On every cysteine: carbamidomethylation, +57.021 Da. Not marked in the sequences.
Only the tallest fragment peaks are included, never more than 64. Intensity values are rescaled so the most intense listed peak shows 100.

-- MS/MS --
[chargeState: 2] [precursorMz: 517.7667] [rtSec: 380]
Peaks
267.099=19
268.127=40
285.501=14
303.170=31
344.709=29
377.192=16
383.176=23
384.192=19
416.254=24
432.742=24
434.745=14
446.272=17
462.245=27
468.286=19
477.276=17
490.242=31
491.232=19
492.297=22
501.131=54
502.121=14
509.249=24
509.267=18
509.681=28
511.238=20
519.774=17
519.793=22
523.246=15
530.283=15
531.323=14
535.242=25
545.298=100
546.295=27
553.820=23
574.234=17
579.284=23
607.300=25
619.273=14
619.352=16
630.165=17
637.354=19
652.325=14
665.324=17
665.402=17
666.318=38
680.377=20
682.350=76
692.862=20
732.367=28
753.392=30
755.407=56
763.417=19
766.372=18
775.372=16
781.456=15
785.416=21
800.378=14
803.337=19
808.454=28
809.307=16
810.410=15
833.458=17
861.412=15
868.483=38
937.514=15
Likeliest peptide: (pyro)-EIGAHELQR, probability 65%
Observed mass: 1033.519 Da
Peak labels: y2+ 303.170, y6++ 377.192, y3+ 416.254, y8++ 462.245, b5+ 490.242, p-NH3++ 509.267, y4+ 545.298, b6+ 619.273, y5-NH3+ 665.324, y5+ 682.350, b7+ 732.367, y6+ 753.392, y7+ 810.410

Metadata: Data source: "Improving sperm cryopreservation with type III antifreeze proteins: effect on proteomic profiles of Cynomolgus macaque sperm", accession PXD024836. The protease here was trypsin. Mass spectrometer: timsTOF Pro.